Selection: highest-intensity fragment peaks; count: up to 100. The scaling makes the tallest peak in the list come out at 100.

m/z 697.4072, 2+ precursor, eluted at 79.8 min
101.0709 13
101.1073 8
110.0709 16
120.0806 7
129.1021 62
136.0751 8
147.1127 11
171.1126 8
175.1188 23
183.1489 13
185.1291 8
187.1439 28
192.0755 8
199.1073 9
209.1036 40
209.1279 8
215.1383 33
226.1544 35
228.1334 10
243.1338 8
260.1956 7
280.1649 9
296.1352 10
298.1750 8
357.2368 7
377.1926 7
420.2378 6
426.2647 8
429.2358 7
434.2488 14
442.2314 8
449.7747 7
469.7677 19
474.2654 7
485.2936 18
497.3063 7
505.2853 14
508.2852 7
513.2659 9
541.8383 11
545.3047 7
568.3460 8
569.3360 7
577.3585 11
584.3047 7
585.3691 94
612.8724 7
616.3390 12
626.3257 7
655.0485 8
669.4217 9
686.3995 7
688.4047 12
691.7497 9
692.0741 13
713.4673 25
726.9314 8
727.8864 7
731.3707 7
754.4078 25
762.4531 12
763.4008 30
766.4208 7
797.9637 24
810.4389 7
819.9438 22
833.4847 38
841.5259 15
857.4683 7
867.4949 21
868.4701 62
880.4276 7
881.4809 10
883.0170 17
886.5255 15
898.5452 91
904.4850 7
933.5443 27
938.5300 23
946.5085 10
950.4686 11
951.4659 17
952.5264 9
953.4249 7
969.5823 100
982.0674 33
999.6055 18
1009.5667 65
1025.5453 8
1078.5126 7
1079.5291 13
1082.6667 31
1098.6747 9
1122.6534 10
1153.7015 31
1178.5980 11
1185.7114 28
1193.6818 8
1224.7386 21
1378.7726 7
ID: AHSVLSLTPVEIK (near certain)
Mods: none
Theoretical neutral mass: 1392.7977 Da
Precursor mass error: +1.6 ppm
Share of listed intensity explained: 20%
Backbone bonds with an ion: 8 of 12
Order not fixed by the main ion series: A1-H2, S6-L7, P9-E11
Assigned peaks: imm. K = 101.1073, imm. H = 110.0709, y1-18 = 129.1021, y1 = 147.1127, b2 = 209.1036, y2 = 260.1956, b3 = 296.1352, b4-18 = 377.1926, b5 = 508.2852, y5 = 585.3691, y6 = 686.3995, prec-18^2 = 688.4047, y8 = 886.5255, y9 = 999.6055, y10 = 1098.6747, y11 = 1185.7114
Further peaks fit a co-eluting peptide: KPTVAAADLAAIAGQKPVITR, 3+, precursor 697.75. Ions: y1 = 175.1188, b2 = 226.1544, b5 = 497.3063, b6 = 568.3460, y6 = 713.4673, b8 = 754.4078, y7 = 841.5259, b9 = 867.4949, y8 = 898.5452, b10 = 938.5300, y9 = 969.5823, b11 = 1009.5667, y10 = 1082.6667, b12 = 1122.6534, y11 = 1153.7015, b13 = 1193.6818, y12 = 1224.7386, b15 = 1378.7726

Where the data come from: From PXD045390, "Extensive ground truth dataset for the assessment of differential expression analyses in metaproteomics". Enzyme: trypsin. Instrument: Orbitrap Exploris 480, HCD.